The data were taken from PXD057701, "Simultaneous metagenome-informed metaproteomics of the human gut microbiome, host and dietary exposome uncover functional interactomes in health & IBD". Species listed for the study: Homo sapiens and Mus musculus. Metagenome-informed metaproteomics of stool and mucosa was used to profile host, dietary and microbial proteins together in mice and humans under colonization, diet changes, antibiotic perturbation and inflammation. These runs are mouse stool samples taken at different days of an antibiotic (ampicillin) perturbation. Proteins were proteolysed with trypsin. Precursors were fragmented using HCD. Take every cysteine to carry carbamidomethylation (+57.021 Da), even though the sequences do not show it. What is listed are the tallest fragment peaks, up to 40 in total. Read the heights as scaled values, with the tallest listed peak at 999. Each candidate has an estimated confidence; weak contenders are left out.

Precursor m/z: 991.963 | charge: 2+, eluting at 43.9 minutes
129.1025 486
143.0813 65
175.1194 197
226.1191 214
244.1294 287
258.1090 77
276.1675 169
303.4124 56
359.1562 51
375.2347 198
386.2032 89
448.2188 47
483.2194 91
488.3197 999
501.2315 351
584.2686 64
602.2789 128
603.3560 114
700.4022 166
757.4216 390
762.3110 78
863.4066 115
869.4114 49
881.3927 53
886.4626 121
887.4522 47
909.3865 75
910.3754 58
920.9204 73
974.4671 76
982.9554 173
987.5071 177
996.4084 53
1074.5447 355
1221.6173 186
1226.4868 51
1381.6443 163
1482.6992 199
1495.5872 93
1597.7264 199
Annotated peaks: y4 at 488.32; y7 at 757.42; y10 at 1074.54; b5 at 501.23; internal DK at 244.13; y13 at 1482.70; y14 at 1597.73; y3 at 375.23; y1 at 175.12; y11 at 1221.62; y9 at 987.51; parent-H2O²⁺ at 982.96; y2 at 276.17; y6 at 700.40; y12 at 1381.64; b6 at 602.28; y8 at 886.46; y15²⁺ at 863.41; y5 at 603.36; b14 at 1495.59; b5-H2O at 483.22; b4 at 386.20; b7 at 762.31; b3 at 258.11; b8 at 909.39; y16²⁺ at 920.92; b2 at 143.08; b6-H2O at 584.27; b9 at 996.41; b11 at 1226.49; internal DKD at 359.16
Interpretation: AADKDTCFSTEGPN[Deamidated]LVTR
ID confidence: very high
Not ruled out: none in contention
Protein match: Albumin (Alb, P07724)
Position in protein: 585-602
Species: Mus musculus
Measured neutral mass: 1981.911 Da
Stretches of unproven order: none